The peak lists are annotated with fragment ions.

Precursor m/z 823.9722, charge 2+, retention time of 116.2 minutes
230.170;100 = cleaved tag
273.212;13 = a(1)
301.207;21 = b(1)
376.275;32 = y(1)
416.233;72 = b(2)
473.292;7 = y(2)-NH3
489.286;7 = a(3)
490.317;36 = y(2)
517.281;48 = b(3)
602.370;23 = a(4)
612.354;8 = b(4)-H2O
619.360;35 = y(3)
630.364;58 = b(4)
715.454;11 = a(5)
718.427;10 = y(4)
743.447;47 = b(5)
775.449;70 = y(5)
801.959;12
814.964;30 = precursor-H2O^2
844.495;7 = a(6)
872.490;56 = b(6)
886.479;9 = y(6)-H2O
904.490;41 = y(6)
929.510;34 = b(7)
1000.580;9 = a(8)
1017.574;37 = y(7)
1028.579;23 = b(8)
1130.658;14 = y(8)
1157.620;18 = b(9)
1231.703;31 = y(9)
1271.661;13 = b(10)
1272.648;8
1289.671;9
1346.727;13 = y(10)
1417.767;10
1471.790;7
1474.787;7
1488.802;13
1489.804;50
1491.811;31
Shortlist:
#1 (tmt)-ADTLLEGVENK(tmt) (almost certain, 99%)
Error: +0.4 ppm
Cleavages seen: 10 of 10
Neutral mass: 1645.930 Da

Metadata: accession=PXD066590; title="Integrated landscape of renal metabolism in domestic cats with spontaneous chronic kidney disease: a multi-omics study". The sample analysed here came from Felis catus. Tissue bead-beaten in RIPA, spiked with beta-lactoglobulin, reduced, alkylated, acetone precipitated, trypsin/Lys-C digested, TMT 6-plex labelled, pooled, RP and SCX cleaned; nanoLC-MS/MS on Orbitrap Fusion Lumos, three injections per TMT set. Conditions of this sample: material: kidney cortex. Cleavage enzyme: trypsin. The data come from Orbitrap Fusion Lumos.